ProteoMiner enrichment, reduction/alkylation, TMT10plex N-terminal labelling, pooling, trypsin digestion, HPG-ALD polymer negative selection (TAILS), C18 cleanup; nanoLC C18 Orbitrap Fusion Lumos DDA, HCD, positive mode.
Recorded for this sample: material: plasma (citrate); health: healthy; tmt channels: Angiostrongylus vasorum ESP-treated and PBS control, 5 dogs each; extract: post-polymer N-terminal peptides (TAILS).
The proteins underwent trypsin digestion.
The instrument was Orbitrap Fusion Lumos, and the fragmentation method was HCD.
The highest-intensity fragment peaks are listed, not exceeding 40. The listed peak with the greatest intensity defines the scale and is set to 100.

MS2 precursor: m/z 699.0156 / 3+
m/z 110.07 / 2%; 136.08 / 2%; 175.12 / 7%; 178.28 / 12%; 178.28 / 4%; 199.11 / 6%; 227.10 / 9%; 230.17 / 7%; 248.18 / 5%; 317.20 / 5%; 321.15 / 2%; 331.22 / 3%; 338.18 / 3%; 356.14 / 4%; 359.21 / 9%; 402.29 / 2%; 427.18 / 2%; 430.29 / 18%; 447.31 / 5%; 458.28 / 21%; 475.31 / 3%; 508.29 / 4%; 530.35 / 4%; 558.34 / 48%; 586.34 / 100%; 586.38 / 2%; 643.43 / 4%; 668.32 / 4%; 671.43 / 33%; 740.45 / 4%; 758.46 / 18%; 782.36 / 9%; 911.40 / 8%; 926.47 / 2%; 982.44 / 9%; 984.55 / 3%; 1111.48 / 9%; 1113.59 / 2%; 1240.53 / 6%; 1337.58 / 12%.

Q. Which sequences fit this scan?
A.
#1 (tmt)-SLQISPEEAENC(cam)GLYR (near certain, 99%)

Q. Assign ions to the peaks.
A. immonium Y 136.08, y1 175.12, int(PE-28) 199.11, int(PE) 227.10, whole tag 230.17, b1 317.20, y2-17 321.15, y2 338.18, int(PEE) 356.14, a2 402.29, int(PEEA) 427.18, b2 430.29, y4 508.29, a3 530.35, b3 558.34, a4 643.43, y5 668.32, b4 671.43, b5-18 740.45, b5 758.46, y6 782.36, y7 911.40, y8 982.44, b7 984.55, y9 1111.48, b8 1113.59, y10 1240.53, y11 1337.58

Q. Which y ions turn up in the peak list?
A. y1, y2, y4, y5, y6, y7, y8, y9, y10 and y11.